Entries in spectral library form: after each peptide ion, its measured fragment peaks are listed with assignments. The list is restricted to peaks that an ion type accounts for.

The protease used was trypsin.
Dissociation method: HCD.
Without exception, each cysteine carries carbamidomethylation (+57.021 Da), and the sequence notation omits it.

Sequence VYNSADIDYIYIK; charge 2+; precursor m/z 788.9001
(174.088 | 6) (internal-NS-CO),
(184.072 | 5) (internal-NS-H2O),
(202.083 | 19) (internal-NS),
(235.145 | 100) (a2),
(249.161 | 12) (internal-YI-CO),
(250.119 | 13) (internal-YN-CO),
(260.197 | 12) (y2),
(263.139 | 35) (b2),
(277.157 | 8) (internal-YI),
(278.115 | 19) (internal-YN),
(377.184 | 6) (b3),
(388.149 | 11) (internal-NSAD),
(392.184 | 8) (internal-IDY),
(423.259 | 33) (y3),
(446.207 | 5) (b4-H2O),
(507.206 | 8) (internal-DIDY),
(536.345 | 12) (y4),
(555.242 | 8) (internal-DYIY),
(699.410 | 16) (y5),
(814.433 | 20) (y6),
(927.516 | 17) (y7),
(1042.548 | 31) (y8),
(1113.600 | 23) (y9),
(1200.607 | 22) (y10),
(1296.651 | 8) (y11-H2O),
(1297.651 | 10) (y11-NH3),
(1314.656 | 35) (y11)
Assignment confidence: near certain, 99%

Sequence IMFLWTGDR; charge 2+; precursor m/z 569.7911
(120.081 | 45) (immonium F),
(159.092 | 11) (immonium W),
(175.119 | 21) (y1),
(217.136 | 100) (a2),
(233.166 | 11) (internal-FL-CO),
(245.131 | 53) (b2),
(261.159 | 7) (internal-FL),
(347.172 | 9) (y3),
(392.197 | 16) (b3),
(431.188 | 4) (y4-NH3),
(448.217 | 17) (y4),
(634.296 | 49) (y5),
(747.380 | 32) (y6),
(894.447 | 85) (y7),
(1025.487 | 23) (y8)
Assignment confidence: near certain, 99%

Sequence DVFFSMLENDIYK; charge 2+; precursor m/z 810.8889
(187.109 | 100) (a2),
(215.103 | 91) (b2),
(310.175 | 24) (y2),
(362.172 | 53) (b3),
(894.457 | 45) (y7),
(1259.600 | 44) (y10)
Assignment confidence: near certain, 99%